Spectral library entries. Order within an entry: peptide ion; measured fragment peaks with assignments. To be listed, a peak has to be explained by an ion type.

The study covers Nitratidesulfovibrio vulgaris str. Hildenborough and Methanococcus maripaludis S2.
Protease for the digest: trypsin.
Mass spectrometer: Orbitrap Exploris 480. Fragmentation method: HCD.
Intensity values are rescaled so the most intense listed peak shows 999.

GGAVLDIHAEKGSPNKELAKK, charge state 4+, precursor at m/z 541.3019
mz 110.071, ab 67, ann immonium H;
mz 115.050, ab 102, ann b2;
mz 129.103, ab 382, ann y1-H2O;
mz 130.087, ab 61, ann y1-NH3;
mz 143.118, ab 167, ann internal AV-CO;
mz 147.113, ab 148, ann y1;
mz 171.113, ab 63, ann internal AV;
mz 185.166, ab 81, ann internal VL-CO;
mz 186.088, ab 271, ann b3;
mz 201.124, ab 31, ann internal LD-CO;
mz 213.160, ab 40, ann internal VL;
mz 229.118, ab 32, ann internal LD;
mz 257.161, ab 125, ann a4;
mz 285.157, ab 63, ann b4;
mz 328.188, ab 51, ann internal VLD;
mz 459.333, ab 31, ann y4;
mz 464.288, ab 81, ann y8++;
mz 479.260, ab 40, ann internal LDIH;
mz 495.034, ab 34, ann y18++++;
mz 512.956, ab 179, ann y14+++;
mz 550.650, ab 243, ann y15+++;
mz 588.993, ab 342, ann y16+++;
mz 600.361, ab 50, ann y11++;
mz 626.688, ab 999, ann y17+++;
mz 659.711, ab 356, ann y18+++;
mz 664.878, ab 38, ann y12++;
mz 683.392, ab 69, ann y19+++;
mz 700.401, ab 228, ann y13++;
mz 760.417, ab 40, ann y14-NH3++;
mz 768.931, ab 213, ann y14++;
mz 825.473, ab 73, ann y15++;
mz 882.985, ab 167, ann y16++;
mz 927.562, ab 36, ann y8;
mz 939.531, ab 76, ann y17++
Assignment confidence: 0.90

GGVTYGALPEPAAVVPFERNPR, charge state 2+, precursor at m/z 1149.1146
mz 136.076, ab 74, ann immonium Y;
mz 175.120, ab 277, ann y1;
mz 272.173, ab 329, ann y2;
mz 315.168, ab 89, ann b4;
mz 369.189, ab 90, ann y3-NH3;
mz 386.217, ab 132, ann y3;
mz 460.221, ab 124, ann b5-H2O;
mz 535.255, ab 88, ann b6;
mz 542.317, ab 370, ann y4;
mz 588.282, ab 217, ann b7-H2O;
mz 606.292, ab 286, ann b7;
mz 676.879, ab 999, ann y12++;
mz 691.377, ab 162, ann a8;
mz 701.368, ab 273, ann b8-H2O;
mz 719.375, ab 358, ann b8;
mz 789.926, ab 449, ann y14++;
mz 846.475, ab 188, ann y15++;
mz 881.989, ab 84, ann y16++;
mz 898.463, ab 341, ann y7-NH3;
mz 910.505, ab 93, ann y17++;
mz 915.485, ab 163, ann y7;
mz 945.471, ab 159, ann b10;
mz 997.524, ab 164, ann y8-NH3;
mz 1014.548, ab 82, ann y8;
mz 1140.105, ab 287, ann precursor-H2O++;
mz 1140.593, ab 614, ann precursor-NH3++;
mz 1352.755, ab 355, ann y12;
mz 1561.816, ab 457, ann y14-NH3;
mz 1578.859, ab 388, ann y14
Assignment confidence: 0.99

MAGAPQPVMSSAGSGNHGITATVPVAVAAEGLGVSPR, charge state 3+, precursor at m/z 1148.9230
mz 104.053, ab 42, ann immonium M;
mz 198.125, ab 70, ann internal PQ-CO;
mz 203.086, ab 105, ann b2;
mz 226.120, ab 474, ann internal PQ;
mz 260.108, ab 331, ann b3;
mz 272.172, ab 51, ann y2;
mz 303.150, ab 199, ann a4;
mz 331.145, ab 249, ann b4;
mz 359.208, ab 70, ann y3;
mz 422.240, ab 63, ann internal PQPV;
mz 428.198, ab 57, ann b5;
mz 515.295, ab 73, ann y5;
mz 528.265, ab 61, ann a6;
mz 539.231, ab 62, ann b6-NH3;
mz 556.256, ab 224, ann b6;
mz 661.880, ab 77, ann y14++;
mz 685.406, ab 114, ann y7;
mz 752.375, ab 65, ann b8;
mz 814.454, ab 74, ann y8;
mz 883.427, ab 58, ann b9;
mz 885.484, ab 141, ann y9;
mz 956.522, ab 185, ann y10;
mz 1003.472, ab 76, ann b22-H2O++;
mz 1012.475, ab 41, ann b22++;
mz 1053.002, ab 64, ann b23-H2O++;
mz 1055.593, ab 97, ann y11;
mz 1126.619, ab 124, ann y12;
mz 1143.236, ab 57, ann precursor-NH3+++;
mz 1159.123, ab 48, ann y25++;
mz 1194.633, ab 50, ann y26++;
mz 1195.575, ab 64, ann b26++;
mz 1238.162, ab 42, ann y27++;
mz 1281.674, ab 98, ann y28++;
mz 1322.749, ab 999, ann y14;
mz 1347.201, ab 120, ann y29++;
mz 1421.814, ab 75, ann y15;
mz 1436.254, ab 46, ann y31-H2O++;
mz 1436.752, ab 114, ann y31-NH3++;
mz 1445.259, ab 677, ann y31++;
mz 1500.775, ab 50, ann y32-NH3++;
mz 1522.881, ab 72, ann y16;
mz 1557.812, ab 305, ann y33++;
mz 1694.954, ab 45, ann y18
Assignment confidence: 0.99

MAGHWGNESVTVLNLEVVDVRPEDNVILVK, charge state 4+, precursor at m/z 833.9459
mz 104.053, ab 151, ann immonium M;
mz 110.072, ab 115, ann immonium H;
mz 129.103, ab 352, ann y1-H2O;
mz 147.113, ab 280, ann y1;
mz 159.092, ab 146, ann immonium W;
mz 173.129, ab 225, ann internal VT-CO;
mz 200.140, ab 111, ann internal LN-CO;
mz 201.124, ab 238, ann internal VT;
mz 228.135, ab 287, ann internal LN;
mz 246.183, ab 240, ann y2;
mz 359.268, ab 208, ann y3;
mz 442.183, ab 116, ann b8++;
mz 476.692, ab 206, ann b9-H2O++;
mz 485.696, ab 228, ann b9++;
mz 526.224, ab 103, ann b10-H2O++;
mz 576.750, ab 909, ann b11-H2O++;
mz 583.243, ab 105, ann b5;
mz 585.755, ab 409, ann b11++;
mz 626.285, ab 248, ann b12-H2O++;
mz 641.390, ab 329, ann y11++;
mz 698.894, ab 136, ann y12++;
mz 748.434, ab 213, ann y13++;
mz 797.965, ab 451, ann y14++;
mz 805.400, ab 120, ann b15++;
mz 862.487, ab 762, ann y15++;
mz 883.343, ab 173, ann b8;
mz 919.029, ab 501, ann y16++;
mz 952.380, ab 221, ann b9-H2O;
mz 967.537, ab 178, ann y17-NH3++;
mz 970.381, ab 284, ann b9;
mz 976.050, ab 999, ann y17++;
mz 1024.083, ab 184, ann y18-NH3++;
mz 1032.597, ab 748, ann y18++;
mz 1051.452, ab 130, ann b10-H2O;
mz 1069.454, ab 256, ann b10;
mz 1082.134, ab 176, ann y19++;
mz 1132.660, ab 298, ann y20++;
mz 1152.493, ab 352, ann b11-H2O;
mz 1170.504, ab 178, ann b11;
mz 1269.580, ab 169, ann b12;
mz 1281.760, ab 123, ann y11
Assignment confidence: 0.99